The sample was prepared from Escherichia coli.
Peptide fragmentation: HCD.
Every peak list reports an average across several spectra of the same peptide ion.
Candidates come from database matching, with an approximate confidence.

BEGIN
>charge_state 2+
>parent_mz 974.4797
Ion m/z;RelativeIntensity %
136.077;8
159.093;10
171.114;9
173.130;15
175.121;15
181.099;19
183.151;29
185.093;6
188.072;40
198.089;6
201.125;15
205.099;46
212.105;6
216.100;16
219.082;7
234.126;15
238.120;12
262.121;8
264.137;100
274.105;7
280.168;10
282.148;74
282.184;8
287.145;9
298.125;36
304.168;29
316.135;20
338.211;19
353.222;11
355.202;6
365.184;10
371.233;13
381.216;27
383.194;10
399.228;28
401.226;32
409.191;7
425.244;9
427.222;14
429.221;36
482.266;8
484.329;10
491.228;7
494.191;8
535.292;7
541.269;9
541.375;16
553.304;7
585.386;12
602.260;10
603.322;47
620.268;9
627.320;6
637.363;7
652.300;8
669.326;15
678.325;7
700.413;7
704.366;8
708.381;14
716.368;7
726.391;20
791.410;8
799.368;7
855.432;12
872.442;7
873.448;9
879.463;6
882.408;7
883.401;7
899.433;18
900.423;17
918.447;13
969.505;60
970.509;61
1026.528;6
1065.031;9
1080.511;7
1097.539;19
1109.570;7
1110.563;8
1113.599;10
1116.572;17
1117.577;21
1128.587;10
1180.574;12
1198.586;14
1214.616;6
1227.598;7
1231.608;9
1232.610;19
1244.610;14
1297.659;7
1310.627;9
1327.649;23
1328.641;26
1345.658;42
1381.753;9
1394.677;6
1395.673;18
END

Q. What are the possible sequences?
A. MSPLPTVENQFTPTTVW
Confidence in the match: 99%
Next best: n/a

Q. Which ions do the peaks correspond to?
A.
y5 603.322
y1 205.099
b12 1345.658
b3-H2O 298.125
b4 429.221
a4 401.226
y2 304.168
PTTV internal 399.228
b12-NH3 1328.641
b12-H2O 1327.649
b7 726.391
b3 316.135
b10 1097.539
PTVENQ internal 669.326
b11 1244.610
b7-H2O 708.381
PTVE internal 427.222
b8 855.432
imm(W) 159.093
PTVEN internal 541.269
y6 704.366
PLPTVE internal 637.363
b10-NH3 1080.511
b2 219.082
NQFT internal 491.228
b6 627.320

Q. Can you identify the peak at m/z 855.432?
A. m/z: 855.432 | Ion: b8 | Description: the first 8 residues (MSPLPTVE), charge 1+